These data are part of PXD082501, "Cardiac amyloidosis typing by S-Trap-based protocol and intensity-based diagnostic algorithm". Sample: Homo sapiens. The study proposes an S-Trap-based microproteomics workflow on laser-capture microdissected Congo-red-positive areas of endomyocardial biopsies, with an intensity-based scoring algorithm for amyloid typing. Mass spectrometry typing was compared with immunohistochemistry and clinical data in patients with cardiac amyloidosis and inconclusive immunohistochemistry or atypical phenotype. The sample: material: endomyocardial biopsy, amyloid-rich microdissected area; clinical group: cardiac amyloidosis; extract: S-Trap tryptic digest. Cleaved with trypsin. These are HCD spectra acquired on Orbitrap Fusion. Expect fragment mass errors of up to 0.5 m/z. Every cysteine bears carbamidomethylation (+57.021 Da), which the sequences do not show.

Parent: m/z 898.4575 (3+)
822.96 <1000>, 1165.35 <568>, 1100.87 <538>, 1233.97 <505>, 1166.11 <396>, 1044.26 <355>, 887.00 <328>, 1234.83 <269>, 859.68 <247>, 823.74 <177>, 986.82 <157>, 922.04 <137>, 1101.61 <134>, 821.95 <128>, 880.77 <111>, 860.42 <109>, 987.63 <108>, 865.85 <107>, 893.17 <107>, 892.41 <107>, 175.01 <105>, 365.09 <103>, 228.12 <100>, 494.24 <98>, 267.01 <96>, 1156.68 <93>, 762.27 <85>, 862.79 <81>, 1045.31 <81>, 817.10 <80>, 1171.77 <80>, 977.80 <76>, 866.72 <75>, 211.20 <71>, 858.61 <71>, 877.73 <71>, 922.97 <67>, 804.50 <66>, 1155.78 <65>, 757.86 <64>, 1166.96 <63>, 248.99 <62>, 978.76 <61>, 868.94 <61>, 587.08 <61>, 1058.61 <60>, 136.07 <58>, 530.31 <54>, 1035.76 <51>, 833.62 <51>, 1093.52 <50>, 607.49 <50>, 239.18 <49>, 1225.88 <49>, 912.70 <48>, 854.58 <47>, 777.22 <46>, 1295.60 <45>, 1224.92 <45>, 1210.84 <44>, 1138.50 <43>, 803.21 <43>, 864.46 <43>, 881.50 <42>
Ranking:
* VQHELDEAEERADIAESQVNK[Methyl]LR 50%
* VQHELDEAEERADIAE[Methyl]SQVNKLR 10%
Positional isomers that this scan does not fully resolve.
Observed mass: 2692.351 Da
Fragment matches for the first candidate: 175.01 is y1 | 858.61 is y7 | 1058.61 is y9 | 1171.77 is y10 | 821.95 is y14++ | 922.04 is y16++ | 986.82 is y17++ | 1044.26 is y18++ | 1100.87 is y19++ | 1165.35 is y20++ | 777.22 is y20+++ | 1233.97 is y21++ | 822.96 is y21+++ | 228.12 is b2 | 365.09 is b3 | 494.24 is b4 | 762.27 is b13++ | 211.20 is b2-NH3 | 892.41 is parent-H2O+++